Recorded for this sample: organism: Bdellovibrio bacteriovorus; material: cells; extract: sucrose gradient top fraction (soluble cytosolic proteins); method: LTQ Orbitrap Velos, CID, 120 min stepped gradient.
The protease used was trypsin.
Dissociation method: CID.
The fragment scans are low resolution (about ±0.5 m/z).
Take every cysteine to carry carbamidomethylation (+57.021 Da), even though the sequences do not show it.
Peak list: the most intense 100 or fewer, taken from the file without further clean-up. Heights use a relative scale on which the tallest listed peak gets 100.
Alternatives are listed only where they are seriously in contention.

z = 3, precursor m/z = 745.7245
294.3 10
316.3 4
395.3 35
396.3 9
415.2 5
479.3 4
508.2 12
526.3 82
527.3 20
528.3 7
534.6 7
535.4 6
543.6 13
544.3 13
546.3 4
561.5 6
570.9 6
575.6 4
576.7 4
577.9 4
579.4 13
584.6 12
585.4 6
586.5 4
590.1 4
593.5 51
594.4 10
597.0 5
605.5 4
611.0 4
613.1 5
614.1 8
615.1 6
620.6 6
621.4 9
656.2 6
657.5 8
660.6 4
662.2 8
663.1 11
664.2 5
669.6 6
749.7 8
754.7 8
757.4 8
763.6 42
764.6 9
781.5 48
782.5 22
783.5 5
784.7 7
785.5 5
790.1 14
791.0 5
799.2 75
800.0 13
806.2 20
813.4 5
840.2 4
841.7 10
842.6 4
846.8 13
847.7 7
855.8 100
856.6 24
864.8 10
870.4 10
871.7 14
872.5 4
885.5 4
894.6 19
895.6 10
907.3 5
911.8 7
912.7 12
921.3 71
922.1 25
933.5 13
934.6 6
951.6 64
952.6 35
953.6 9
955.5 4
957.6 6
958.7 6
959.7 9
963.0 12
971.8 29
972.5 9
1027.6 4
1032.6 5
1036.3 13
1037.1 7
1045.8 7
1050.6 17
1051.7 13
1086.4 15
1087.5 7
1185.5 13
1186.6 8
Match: YHQNVDLSEVVGLAALMTFK
Match confidence: 0.99
Close rivals: none
Mods: none; Mass error: +5.0 ppm; Backbone bonds with an ion: 13 of 19; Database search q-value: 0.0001; Neutral mass: 2234.152 Da
What each peak is: b16++ 855.8, y4 526.3, b15++ 799.2, b17++ 921.3, y9 951.6, b10++ 593.5, y7 781.5, b14++ 763.6, y9 isotope 952.6, y3 395.3, b18++ 971.8, y7 isotope 782.5, y4 isotope 527.3, y8 894.6, y10 1050.6, b9 1086.4, b15-H2O++ 790.1, y9-H2O 933.5, b10 1185.5, y10 isotope 1051.7, y4-H2O 508.2, b7 870.4, y8 isotope 895.6, y2 294.3, y3 isotope 396.3, b6 757.4, b10 isotope 1186.6, b9 isotope 1087.5, y10-H2O 1032.6, b8++ 479.3